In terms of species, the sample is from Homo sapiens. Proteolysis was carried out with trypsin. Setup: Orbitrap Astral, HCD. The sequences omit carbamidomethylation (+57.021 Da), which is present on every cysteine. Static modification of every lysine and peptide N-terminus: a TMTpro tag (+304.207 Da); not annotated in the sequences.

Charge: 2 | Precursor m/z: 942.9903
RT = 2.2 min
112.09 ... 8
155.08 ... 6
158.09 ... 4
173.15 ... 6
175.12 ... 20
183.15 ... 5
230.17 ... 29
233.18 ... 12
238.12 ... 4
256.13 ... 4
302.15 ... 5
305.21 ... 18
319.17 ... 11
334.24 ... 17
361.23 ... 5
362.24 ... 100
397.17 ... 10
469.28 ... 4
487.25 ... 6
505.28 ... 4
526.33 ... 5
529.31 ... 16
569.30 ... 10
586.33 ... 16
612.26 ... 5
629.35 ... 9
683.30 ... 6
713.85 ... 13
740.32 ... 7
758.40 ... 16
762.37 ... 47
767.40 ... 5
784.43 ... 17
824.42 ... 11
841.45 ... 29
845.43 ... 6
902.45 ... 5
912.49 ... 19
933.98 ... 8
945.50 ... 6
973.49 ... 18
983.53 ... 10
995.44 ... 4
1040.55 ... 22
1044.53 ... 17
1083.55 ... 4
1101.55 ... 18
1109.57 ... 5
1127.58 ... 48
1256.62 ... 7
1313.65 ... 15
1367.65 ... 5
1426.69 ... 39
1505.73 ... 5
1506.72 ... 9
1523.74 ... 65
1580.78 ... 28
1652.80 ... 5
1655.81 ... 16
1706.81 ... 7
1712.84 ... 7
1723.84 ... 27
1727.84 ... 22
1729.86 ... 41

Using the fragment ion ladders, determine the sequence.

In neutral form, the 2+ precursor at m/z 942.9903 has a mass of 1883.966 Da.

y ions read from the C-terminal end; the starting point is water plus a proton (19.018):
y1 175.12: +156.10 = R
y3 319.17: +144.05 = maybe G + S; order not shown
y5 529.31: +210.14 = maybe L/I + P; order not shown
y6 586.33: +57.02 = G
y8 784.43: +198.10 = maybe P + T; order not shown
y9 841.45: +57.02 = G
y10 912.49: +71.04 = A
y11 983.53: +71.04 = A
y12 1040.55: +57.02 = G
y13 1127.58: +87.03 = S
y14 1256.62: +129.04 = E
y15 1313.65: +57.03 = G
y16 1426.69: +113.04 = P(+15.99)
y17 1523.74: +97.05 = P
The whole peptide (MH+) lies 361.23 above the last y ion, matching G with the terminal +304.21

b ladder, starting at 1.007 for a proton, read from the N-terminus:
b1 362.24: +361.23 = G with the terminal +304.21
b? 629.35: +267.11 = an open gap
b? 758.40: +129.05 = E
b? 845.43: +87.03 = S
b? 902.45: +57.02 = G
b? 973.49: +71.04 = A
b? 1044.53: +71.04 = A
b? 1101.55: +57.02 = G

Reading, N- to C-terminus: GPP[Oxidation]GESGAAG(198.10 Da)G(210.14 Da)(144.05 Da)R (unresolved stretches are given as masses).

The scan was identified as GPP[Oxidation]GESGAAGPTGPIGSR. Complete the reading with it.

Gap 198.10 -> PT (198.100)
Gap 210.14 -> PI (210.137)
Gap 144.05 -> GS (144.053)
Calculated mass 1883.966 Da; observed 1883.966 Da.

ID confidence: 90%
Peak identities: y1+ +R = 175.12; y3+ +GS = 319.17; y5+ +PI = 529.31; y6+ +G = 586.33; y8+ +PT = 784.43; y9+ +G = 841.45; y10+ +A = 912.49; y11+ +A = 983.53; y12+ +G = 1040.55; y13+ +S = 1127.58; y14+ +E = 1256.62; y15+ +G = 1313.65; y16+ +P[Oxidation] = 1426.69; y16++ = 713.85; y17+ +P = 1523.74; y17++ = 762.37; b1+ +G = 362.24; b4+ +PP[Oxidation]G = 629.35; b5+ +E = 758.40; b6+ +S = 845.43; b7+ +G = 902.45; b8+ +A = 973.49; b9+ +A = 1044.53; b10+ +G = 1101.55; y1-NH3+ = 158.09; y3-NH3+ = 302.15; y6-NH3+ = 569.30; y8-NH3+ = 767.40; y9-NH3+ = 824.42; y13-H2O+ = 1109.57; y17-H2O+ = 1505.73; y17-NH3+ = 1506.72; a1+ = 334.24; a8+ = 945.50; precursor-H2O++ = 933.98; internal-GP = 155.08; internal-GPT-H2O = 238.12; internal-GPT = 256.13; internal-PP[Oxidation]GE = 397.17; immonium R-NH3 = 112.09; cleaved tag = 305.21